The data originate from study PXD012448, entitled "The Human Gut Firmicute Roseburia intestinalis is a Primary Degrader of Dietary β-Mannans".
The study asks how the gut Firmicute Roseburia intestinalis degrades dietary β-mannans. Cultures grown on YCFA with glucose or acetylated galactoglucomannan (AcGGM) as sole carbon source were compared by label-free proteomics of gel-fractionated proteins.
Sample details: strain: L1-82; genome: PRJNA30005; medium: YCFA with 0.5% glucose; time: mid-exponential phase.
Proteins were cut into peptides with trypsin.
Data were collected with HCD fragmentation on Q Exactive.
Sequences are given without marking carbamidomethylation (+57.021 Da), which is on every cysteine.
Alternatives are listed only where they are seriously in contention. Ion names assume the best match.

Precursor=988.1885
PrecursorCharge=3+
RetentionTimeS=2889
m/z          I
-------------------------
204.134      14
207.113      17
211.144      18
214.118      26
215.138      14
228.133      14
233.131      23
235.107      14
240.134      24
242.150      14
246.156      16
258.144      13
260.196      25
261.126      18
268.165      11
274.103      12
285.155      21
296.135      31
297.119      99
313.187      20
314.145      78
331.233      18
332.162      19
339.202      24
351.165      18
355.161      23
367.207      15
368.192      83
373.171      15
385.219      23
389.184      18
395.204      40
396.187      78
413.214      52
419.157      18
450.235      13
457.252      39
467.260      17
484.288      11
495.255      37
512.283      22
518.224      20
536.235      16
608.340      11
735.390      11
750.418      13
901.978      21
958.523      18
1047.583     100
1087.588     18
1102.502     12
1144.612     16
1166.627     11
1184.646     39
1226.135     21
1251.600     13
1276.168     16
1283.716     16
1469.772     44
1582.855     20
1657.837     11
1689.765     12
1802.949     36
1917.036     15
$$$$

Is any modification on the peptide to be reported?
Negative.

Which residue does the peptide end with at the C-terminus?
Lysine (K).

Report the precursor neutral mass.
2961.544 Da, from (m/z − 1.00728) × 3.

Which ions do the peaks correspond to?
207.113 internal YA-CO | 214.118 internal NV | 235.107 internal YA | 240.134 internal GTV-H2O | 242.150 internal VAA | 258.144 internal GTV | 260.196 y2 | 274.103 internal DGT | 285.155 internal ANV | 296.135 b3-H2O | 297.119 b3-NH3 | 313.187 internal NVV | 314.145 b3 | 331.233 y3 | 373.171 internal DGTV | 385.219 a4 | 395.204 b4-H2O | 396.187 b4-NH3 | 413.214 b4 | 467.260 y9-NH3^2 | 484.288 a5 | 495.255 b5-NH3 | 512.283 b5 | 608.340 y5 | 735.390 y14^2 | 750.418 y7 | 901.978 y17^2 | 958.523 y18^2 | 1047.583 y10 | 1144.612 y22^2 | 1166.627 y11-H2O | 1184.646 y11 | 1226.135 y23^2 | 1283.716 y12 | 1469.772 y14 | 1582.855 y15 | 1802.949 y17

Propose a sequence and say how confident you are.
QANVVYDGTVIGYLGEVHPTVAANYAIK
Match confidence: 99%
Other contenders: none

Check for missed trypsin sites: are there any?
There are none.

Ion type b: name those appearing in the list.
b3, b4 and b5.

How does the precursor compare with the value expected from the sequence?
The expected m/z is 988.1818, making the error +6.8 ppm.